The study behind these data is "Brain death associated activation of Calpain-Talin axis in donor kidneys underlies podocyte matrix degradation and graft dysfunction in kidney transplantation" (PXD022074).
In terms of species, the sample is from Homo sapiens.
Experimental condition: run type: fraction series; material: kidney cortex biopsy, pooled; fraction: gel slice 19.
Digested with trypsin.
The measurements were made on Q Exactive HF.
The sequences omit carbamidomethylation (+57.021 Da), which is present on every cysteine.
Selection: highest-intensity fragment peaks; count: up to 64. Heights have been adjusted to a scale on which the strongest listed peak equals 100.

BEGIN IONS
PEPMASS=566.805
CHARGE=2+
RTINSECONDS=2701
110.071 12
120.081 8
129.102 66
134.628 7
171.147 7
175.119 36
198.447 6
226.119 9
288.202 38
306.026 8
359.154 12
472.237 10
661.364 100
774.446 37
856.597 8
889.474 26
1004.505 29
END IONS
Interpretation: KN[Deamidated]DIPFELR (confidence 99%)
Elemental formula: C51H81N13O16 | Monoisotopic mass: 1131.5924 Da | Matched intensity: 73% | Bonds covered: 6 of 8 | Source protein: Glutathione S-transferase theta-1 (GSTT1, P30711) | Location: 23-31 | Taxon: Homo sapiens | Observed mass: 1131.595 Da
Ions assigned: 175.119 -> y1 | 288.202 -> y2 | 661.364 -> y5 | 774.446 -> y6 | 889.474 -> y7 | 1004.505 -> y8 | 359.154 -> b3 | 472.237 -> b4 | 226.119 -> b2-H2O | 120.081 -> Imm-F